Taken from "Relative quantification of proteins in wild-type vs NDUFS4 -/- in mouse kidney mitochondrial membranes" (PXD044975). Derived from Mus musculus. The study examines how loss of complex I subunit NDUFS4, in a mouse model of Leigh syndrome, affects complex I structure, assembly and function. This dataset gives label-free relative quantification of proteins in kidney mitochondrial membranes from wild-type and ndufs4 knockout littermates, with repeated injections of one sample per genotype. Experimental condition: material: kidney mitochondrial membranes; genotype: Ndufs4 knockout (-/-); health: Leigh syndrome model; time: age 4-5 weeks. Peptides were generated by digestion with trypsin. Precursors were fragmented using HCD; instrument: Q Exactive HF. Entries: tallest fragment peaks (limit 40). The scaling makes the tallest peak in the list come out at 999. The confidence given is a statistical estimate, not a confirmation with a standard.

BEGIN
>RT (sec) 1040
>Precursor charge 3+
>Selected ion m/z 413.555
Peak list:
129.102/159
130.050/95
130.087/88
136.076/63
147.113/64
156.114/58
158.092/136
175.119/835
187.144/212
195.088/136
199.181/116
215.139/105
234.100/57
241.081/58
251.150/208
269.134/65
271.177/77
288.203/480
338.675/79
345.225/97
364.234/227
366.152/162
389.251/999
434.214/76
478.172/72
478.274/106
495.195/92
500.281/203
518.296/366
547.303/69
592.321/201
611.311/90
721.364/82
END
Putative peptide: LIHGGNEETLR
How sure: 0.99
Also possible: none
Mods: none; Chemical formula: C52H87N17O18; Calculated mass: 1237.6415 Da; Intensity explained: 78%; Bond coverage: 7 of 10; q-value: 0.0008; Stretches of unproven order: L1-H3
Annotated peaks: 175.12 = y1 | 288.20 = y2 | 389.25 = y3 | 518.30 = y4 | 364.23 = b3 | 478.27 = b5 | 592.32 = b6 | 721.36 = b7 | 158.09 = y1-NH3 | 271.18 = y2-NH3 | 500.28 = y4-H2O | 199.18 = a2 | 187.14 = internal TL-CO | 195.09 = internal HG | 215.14 = internal TL | 251.15 = internal IH | 366.15 = internal HGGN